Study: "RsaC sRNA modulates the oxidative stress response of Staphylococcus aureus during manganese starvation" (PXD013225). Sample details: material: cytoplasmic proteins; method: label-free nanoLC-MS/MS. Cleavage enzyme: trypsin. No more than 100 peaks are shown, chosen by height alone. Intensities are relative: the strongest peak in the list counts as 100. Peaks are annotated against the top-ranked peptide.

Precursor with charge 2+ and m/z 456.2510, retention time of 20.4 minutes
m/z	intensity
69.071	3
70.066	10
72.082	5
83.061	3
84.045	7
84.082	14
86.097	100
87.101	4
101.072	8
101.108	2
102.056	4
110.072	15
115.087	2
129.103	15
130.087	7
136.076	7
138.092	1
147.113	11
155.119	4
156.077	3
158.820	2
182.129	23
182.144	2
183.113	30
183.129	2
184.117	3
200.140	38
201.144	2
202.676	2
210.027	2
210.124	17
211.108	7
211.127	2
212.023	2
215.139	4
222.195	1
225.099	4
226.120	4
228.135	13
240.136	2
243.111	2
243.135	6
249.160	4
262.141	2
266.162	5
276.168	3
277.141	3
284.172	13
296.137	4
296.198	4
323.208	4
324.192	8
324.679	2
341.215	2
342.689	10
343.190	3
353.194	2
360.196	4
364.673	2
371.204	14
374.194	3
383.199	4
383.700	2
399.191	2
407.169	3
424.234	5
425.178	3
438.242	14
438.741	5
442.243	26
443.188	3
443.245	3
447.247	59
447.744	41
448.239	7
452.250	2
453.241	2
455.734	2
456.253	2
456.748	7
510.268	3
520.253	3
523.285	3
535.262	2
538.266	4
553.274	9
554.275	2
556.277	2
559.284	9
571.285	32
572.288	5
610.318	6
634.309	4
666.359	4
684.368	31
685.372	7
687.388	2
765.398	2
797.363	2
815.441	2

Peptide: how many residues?
It contains 8 residues.

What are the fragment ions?
y1 147.113, y2 284.172, y3 371.204, y4 442.243, y5 571.285, y6 684.368, y6(2+) 342.689, b2 228.135, b3 341.215, b7(2+) 383.199, y1-H2O 129.103, y1-NH3 130.087, y2-H2O 266.162, y3-H2O 353.194, y4-H2O 424.234, y5-H2O 553.274, y5-H2O(2+) 277.141, y6-H2O 666.359, b2-H2O 210.124, b2-NH3 211.108, b3-H2O 323.208, b3-NH3 324.192, b4-H2O 452.250, b5-H2O 523.285, b6-H2O 610.318, b7-H2O(2+) 374.194, a1 101.072, a2 200.140, precursor-H2O(2+) 447.247, precursor(2+) 456.253, IE-CO internal 215.139, SH internal 225.099, IE internal 243.135, ASH internal 296.137, EASH internal 425.178, imm. V 72.082, imm. E-H2O 84.045, imm. K-NH3 84.082, imm. L/I 86.097, imm. K 101.108, imm. E 102.056, imm. H 110.072, imm. L/I isotope 87.101, a2 isotope 201.144, b2-H2O isotope 211.127, y6(2+) isotope 343.190, b7(2+) isotope 383.700, y4 isotope 443.245, precursor-H2O(2+) isotope 447.744, y5-H2O isotope 554.275, y5 isotope 572.288, y6 isotope 685.372

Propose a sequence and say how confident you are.
QVIEASHK (confidence 99%)